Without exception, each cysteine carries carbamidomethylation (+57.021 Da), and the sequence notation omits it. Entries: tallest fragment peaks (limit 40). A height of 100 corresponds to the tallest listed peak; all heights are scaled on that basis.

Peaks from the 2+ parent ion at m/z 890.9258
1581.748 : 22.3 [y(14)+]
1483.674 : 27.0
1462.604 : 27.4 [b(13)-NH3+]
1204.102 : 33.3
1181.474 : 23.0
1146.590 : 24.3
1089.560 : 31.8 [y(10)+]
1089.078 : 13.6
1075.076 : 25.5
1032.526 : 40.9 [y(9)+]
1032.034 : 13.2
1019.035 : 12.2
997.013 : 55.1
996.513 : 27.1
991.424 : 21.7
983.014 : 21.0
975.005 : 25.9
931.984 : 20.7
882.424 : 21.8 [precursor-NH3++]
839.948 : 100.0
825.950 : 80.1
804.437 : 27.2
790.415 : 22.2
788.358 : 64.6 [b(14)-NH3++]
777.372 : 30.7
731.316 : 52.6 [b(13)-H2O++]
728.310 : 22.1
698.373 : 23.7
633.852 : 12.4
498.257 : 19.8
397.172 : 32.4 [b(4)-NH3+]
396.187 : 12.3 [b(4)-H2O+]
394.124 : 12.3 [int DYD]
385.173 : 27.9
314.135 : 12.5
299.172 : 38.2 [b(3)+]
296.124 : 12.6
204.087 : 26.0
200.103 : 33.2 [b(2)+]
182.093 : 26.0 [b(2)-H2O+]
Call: QAVDYDGSRTQEEIVA, 0.90
Modifications: none
Formula: C74H117N21O30
Calculated mass: 1779.8275 Da
Precursor error: +5.3 ppm
Protein match: Protein disulfide-isomerase A4 (Pdia4, P08003)
Position in protein: 140-155
Observed mass: 1779.837 Da

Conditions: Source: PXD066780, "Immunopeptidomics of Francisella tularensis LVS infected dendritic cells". The spectra come from peptides that were not subjected to protease digestion. The mass spectrometer used for acquisition was Q Exactive.